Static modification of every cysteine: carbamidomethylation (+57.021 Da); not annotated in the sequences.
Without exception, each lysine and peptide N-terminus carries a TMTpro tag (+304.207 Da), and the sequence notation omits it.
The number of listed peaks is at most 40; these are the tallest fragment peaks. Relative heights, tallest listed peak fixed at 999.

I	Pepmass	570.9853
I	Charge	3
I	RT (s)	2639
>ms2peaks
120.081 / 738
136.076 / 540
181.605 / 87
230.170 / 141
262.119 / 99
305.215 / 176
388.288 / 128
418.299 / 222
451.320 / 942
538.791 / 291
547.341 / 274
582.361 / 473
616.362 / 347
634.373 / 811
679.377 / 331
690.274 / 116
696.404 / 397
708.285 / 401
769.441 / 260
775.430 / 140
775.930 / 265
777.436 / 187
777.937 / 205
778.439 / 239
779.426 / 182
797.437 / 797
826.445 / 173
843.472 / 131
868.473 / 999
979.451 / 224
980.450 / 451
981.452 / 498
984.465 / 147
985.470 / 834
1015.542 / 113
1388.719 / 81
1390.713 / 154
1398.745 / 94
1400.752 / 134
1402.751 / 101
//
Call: LESYAFNMK
Confidence: 0.99
Calculated mass: 1709.9308 Da
Precursor error: +1.9 ppm
Share of listed intensity explained: 62%
Cleavages seen: 8 of 8
Precursor neutral mass: 1709.934 Da
Termini: one end was not made by the enzyme
Order not fixed by the main ion series: none
Fragment matches: 451.320 y1; 582.361 y2; 696.404 y3; 843.472 y4; 418.299 b1; 547.341 b2; 634.373 b3; 797.437 b4; 868.473 b5; 1015.542 b6; 679.377 y3-NH3; 826.445 y4-NH3; 616.362 b3-H2O; 779.426 b4-H2O; 769.441 a4; 262.119 int FN; 120.081 immonium F; 136.076 immonium Y; 305.215 tag ion

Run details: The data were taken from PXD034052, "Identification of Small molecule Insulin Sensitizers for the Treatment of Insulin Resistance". The origin of the sample is Mus musculus. Sample conditions: multiplex: pooled TMTpro-16plex channels of mixed experimental conditions. Proteins were proteolysed with trypsin. Setup: Orbitrap Eclipse, HCD.